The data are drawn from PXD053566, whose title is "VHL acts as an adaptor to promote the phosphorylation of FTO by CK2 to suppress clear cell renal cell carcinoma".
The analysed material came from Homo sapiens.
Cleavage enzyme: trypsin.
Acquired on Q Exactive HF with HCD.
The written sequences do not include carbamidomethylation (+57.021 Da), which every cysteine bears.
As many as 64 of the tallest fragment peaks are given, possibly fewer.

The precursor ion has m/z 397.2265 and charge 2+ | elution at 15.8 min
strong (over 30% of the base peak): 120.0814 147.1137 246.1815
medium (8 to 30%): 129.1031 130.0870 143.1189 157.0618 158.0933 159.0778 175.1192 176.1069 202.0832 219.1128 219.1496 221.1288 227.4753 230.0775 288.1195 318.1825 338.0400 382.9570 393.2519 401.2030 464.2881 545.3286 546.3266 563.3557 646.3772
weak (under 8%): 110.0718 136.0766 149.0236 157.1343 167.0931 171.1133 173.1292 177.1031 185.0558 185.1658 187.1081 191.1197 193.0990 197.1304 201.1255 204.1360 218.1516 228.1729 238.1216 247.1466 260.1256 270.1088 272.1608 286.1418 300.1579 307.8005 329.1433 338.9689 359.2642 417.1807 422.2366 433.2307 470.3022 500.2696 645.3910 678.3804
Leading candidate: ISEAFVK
Reliability: high
Calculated mass: 792.4382 Da
Error: +0.4 ppm
Protein match: E3 ubiquitin-protein ligase DTX3L (DTX3L, Q8TDB6)
Organism: Homo sapiens
Observed mass: 792.438 Da
Stretches of unproven order: I1-S2
Explained peaks: 120.0814 = F immonium | 147.1137 = y1 | 246.1815 = y2 | 464.2881 = y4 | 129.1031 = y1-H2O | 288.1195 = int(SEA) | 401.2030 = b4 | 130.0870 = y1-NH3 | 318.1825 = int(AFV) | 393.2519 = y3 | 228.1729 = y2-H2O | 201.1255 = b2 | 173.1292 = a2 | 270.1088 = int(SEA-H2O)